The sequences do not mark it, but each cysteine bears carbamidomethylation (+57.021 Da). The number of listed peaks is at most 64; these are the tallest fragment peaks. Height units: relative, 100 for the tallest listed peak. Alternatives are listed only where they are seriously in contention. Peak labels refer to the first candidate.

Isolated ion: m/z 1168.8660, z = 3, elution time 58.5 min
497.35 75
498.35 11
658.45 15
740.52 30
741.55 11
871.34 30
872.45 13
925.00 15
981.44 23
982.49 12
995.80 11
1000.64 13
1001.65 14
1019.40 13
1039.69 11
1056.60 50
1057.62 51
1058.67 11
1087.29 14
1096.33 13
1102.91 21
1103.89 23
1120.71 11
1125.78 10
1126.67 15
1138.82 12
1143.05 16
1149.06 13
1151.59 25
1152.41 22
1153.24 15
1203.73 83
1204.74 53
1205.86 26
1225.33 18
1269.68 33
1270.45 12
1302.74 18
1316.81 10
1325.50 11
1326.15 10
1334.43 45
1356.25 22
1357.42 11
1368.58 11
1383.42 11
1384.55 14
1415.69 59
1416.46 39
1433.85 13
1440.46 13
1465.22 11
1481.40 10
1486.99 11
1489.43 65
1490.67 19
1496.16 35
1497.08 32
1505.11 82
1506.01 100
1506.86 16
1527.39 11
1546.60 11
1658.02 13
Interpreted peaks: y5 497.35, y5 isotope 498.35, b6-H2O 658.45, y7 740.52, y7 isotope 741.55, y8 871.34, y8 isotope 872.45, y18++ or y9-H2O 981.44, y10 1056.60, y21++ 1102.91, y11 or y23++ 1203.73, b22++ 1225.33, y12 1302.74, b25++ 1383.42, y13 1433.85, b26++ 1440.46, b27++ 1505.11
Hits: {"EGNDLFYEMSDSGVINKTAMVFGQMNEPPGAR": "90%"}
Chemical formula: C150H230N40O51S3 | Error: -1.0 ppm | Share of listed intensity explained: 33% | Backbone bonds with an ion: 8 of 31 | Protein match: ATP synthase subunit beta (atpD, P37809) | Residues: 194-225 | Taxon: Bacillus subtilis | Order not fixed by the main ion series: E1-D11, S12-A19, V21-F22, G23-Q24, P28-R32

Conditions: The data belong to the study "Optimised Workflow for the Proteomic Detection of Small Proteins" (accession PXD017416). In terms of species, the sample is from Bacillus subtilis subsp. subtilis str. 168. Conditions of this sample: strain: 168 trp+; material: cells (intracellular proteins); extract: Arg-C digest; method: LTQ Orbitrap Elite, CID. The spectra were recorded with CID fragmentation. Fragment m/z values are accurate only to about 0.5.